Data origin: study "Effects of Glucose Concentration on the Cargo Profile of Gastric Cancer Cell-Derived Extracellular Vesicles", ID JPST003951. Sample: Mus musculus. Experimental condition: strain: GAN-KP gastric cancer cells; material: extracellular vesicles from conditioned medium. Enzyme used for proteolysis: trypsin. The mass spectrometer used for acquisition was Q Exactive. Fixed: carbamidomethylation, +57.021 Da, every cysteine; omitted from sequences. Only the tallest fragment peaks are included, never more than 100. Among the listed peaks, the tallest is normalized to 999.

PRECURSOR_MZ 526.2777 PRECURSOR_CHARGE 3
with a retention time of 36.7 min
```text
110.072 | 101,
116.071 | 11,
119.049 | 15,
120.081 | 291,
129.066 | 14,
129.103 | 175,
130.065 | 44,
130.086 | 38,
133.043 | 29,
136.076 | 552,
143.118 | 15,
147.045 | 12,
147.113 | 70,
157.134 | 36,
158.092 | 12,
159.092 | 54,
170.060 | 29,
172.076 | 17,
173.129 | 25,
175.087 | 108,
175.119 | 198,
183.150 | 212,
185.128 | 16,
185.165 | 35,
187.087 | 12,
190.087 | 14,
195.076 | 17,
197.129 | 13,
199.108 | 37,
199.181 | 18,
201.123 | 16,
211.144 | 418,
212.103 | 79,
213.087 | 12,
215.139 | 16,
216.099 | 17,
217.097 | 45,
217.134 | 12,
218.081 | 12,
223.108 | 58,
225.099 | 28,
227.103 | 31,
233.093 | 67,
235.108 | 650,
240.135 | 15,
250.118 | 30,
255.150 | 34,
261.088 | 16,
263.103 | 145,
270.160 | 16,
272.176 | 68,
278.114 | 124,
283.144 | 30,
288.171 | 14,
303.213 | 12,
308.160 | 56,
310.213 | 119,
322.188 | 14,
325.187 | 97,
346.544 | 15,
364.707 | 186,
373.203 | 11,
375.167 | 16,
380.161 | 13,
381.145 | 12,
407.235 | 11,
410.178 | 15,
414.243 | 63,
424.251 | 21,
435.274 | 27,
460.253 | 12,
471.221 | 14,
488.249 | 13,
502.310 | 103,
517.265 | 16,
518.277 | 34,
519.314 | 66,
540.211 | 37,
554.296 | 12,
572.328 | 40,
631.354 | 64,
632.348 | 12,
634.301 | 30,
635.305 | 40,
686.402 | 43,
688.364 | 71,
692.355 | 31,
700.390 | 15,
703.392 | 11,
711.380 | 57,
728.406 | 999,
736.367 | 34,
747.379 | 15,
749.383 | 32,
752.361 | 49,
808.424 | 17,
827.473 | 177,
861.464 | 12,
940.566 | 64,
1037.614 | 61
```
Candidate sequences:
#1 DFYNPLVPEAQKR, probability 99%
Molecular formula: C72H109N19O21
Intensity explained: 70%
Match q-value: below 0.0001
Protein: Claudin-3 (Cldn3, Q9Z0G9)
Ions assigned: 728.406 y_6, 235.108 a_2, 136.076 imm(Y), 211.144 internal PL, 120.081 imm(F), 183.150 internal PL-CO, 175.119 y_1, 364.707 y_6 2+, 827.473 y_7, 263.103 b_2, 278.114 internal YN, 310.213 internal PLV, 502.310 y_4, 325.187 internal NPL, 212.103 internal NP, 519.314 y_9 2+, 940.566 y_8, 631.354 y_5, 414.243 y_7 2+, 1037.614 y_9, 711.380 y_6-NH3, 540.211 b_4, 199.108 internal PE-CO, 227.103 internal PE, 250.118 internal YN-CO, 375.167 internal YNP, 197.129 internal VP, 488.249 internal YNPL, 554.296 internal PEAQK, 303.213 y_2, 158.092 y_1-NH3